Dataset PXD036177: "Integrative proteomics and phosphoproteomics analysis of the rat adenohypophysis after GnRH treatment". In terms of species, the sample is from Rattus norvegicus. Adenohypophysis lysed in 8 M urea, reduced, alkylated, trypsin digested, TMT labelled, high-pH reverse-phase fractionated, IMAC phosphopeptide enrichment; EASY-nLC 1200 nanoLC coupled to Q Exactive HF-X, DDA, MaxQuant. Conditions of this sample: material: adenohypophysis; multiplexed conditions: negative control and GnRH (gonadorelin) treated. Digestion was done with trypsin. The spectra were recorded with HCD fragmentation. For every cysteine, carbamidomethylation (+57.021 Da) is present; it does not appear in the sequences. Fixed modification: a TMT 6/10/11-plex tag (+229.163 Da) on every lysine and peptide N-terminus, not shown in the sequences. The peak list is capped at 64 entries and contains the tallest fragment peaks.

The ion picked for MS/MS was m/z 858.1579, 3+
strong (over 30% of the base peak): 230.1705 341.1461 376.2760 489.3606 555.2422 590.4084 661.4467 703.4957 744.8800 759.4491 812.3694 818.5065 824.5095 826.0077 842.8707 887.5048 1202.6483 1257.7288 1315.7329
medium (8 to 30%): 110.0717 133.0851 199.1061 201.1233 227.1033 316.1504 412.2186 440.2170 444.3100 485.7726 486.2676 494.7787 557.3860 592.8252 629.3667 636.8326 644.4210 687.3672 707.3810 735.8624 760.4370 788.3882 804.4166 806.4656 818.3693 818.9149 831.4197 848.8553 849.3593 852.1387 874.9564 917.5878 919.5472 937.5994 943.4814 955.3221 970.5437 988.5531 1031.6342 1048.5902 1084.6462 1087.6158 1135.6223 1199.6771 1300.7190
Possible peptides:
#1 TILSN[+0.9840]QTVDIPENVDITLK, confident
Mods: deamidation on N5 | Elemental formula: C108[13C]8H196N24[15N]2O38 | Matched intensity: 52% | Cleavages seen: 14 of 18 | Order taken from the database: T1-L3, P11-E12, V14-D15
Interpreted peaks:
mz,ion
199.1061,int PE-28
201.1233,int LS
227.1033,int PE
230.1705,intact tag
316.1504,int LSN[+0.9840]
341.1461,int PEN
376.2760,y1
440.2170,int PENV
489.3606,y2
555.2422,int PENVD
557.3860,b3
590.4084,y3
629.3667,y9^2
644.4210,b4
703.4957,y4
759.4491,b5
887.5048,b6
917.5878,y6
970.5437,b7-18
988.5531,b7
1031.6342,y7
1087.6158,b8
1202.6483,b9
1257.7288,y9
1315.7329,b10